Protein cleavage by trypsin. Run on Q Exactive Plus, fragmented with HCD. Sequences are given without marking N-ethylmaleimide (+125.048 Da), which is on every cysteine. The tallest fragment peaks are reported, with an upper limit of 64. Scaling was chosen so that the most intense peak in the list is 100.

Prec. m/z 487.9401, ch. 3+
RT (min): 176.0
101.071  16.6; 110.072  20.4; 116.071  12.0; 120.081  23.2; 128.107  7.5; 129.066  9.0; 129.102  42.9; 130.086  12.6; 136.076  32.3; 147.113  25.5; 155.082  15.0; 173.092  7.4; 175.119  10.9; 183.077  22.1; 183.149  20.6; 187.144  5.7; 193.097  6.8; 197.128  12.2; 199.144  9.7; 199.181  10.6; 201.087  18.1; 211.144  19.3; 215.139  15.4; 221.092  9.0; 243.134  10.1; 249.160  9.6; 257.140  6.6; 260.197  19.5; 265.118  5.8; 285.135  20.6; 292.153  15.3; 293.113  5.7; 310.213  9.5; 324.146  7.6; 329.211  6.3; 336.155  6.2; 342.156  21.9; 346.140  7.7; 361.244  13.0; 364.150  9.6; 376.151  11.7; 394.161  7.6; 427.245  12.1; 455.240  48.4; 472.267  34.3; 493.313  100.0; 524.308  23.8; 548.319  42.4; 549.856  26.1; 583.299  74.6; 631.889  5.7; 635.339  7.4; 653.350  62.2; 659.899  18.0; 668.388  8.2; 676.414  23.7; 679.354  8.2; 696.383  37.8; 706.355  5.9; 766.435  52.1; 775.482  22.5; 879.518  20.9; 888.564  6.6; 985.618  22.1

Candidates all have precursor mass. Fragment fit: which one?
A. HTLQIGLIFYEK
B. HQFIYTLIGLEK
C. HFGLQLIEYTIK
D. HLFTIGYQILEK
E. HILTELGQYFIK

Answer: C
The b and y ions that match come to 1 for A, 1 for B, 13 for C, 1 for D and 2 for E.

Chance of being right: 0.99
Peak identities: imm. Q = 101.071, imm. H = 110.072, imm. F = 120.081, y1-H2O = 129.102, y1-NH3 = 130.086, imm. Y = 136.076, y1 = 147.113, TI-CO internal = 187.144, TI-H2O internal = 197.128, TI internal = 215.139, IE internal = 243.134, a2 = 257.140, y2 = 260.197, YT internal = 265.118, b2 = 285.135, b5++ = 292.153, EY internal = 293.113, b3-H2O = 324.146, b3 = 342.156, y3 = 361.244, EYT-H2O internal = 376.151, EYT internal = 394.161, a4 = 427.245, b4 = 455.240, y4 = 524.308, b5 = 583.299, y5-H2O = 635.339, y5 = 653.350, a6 = 668.388, b6-NH3 = 679.354, b6 = 696.383, y6 = 766.435, y7 = 879.518